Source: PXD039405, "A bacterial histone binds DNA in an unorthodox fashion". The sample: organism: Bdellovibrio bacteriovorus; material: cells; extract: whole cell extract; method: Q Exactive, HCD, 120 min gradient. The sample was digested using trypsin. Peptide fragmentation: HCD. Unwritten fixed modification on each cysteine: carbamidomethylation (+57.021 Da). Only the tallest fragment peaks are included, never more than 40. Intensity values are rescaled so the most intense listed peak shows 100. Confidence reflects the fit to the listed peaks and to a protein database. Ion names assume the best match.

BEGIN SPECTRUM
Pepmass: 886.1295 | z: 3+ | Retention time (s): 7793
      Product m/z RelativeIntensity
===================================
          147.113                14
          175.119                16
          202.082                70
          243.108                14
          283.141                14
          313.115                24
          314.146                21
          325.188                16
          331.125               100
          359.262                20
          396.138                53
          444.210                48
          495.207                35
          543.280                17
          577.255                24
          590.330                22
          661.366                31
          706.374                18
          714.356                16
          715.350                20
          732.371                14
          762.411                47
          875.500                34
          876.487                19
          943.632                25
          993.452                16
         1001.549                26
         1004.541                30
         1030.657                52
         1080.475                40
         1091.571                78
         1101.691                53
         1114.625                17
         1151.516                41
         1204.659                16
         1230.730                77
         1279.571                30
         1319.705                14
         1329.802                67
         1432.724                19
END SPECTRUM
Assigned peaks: 175.119 [y(1)], 243.108 [b(2)], 283.141 [int. NPA], 314.146 [b(3)], 325.188 [int. PLN], 590.330 [y(6)], 661.366 [y(7)], 714.356 [b(7)-H2O], 715.350 [b(7)-NH3], 732.371 [b(7)], 762.411 [y(8)], 875.500 [y(9)], 1004.541 [y(10)], 1091.571 [y(11)], 1204.659 [y(12)], 1432.724 [y(14)]
Assignment: QNALGFTPLNPANNLSELTATAATAR
How sure: 0.90
Other contenders: none
Explained intensity: 31%; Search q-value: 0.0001; Neutral mass: 2655.367 Da; Residues the ladder does not order: Q1-N2, L4-T7, P8-A12, T21-A25
Likely interfering peptide: NSEIVEASSTGLLLLVK, charge 2, m/z 887.00; its peaks: 147.113 [y(1)], 202.082 [b(2)], 331.125 [b(3)], 444.210 [b(4)], 543.280 [b(5)], 1030.657 [y(10)], 1101.691 [y(11)], 1230.730 [y(12)], 1329.802 [y(13)]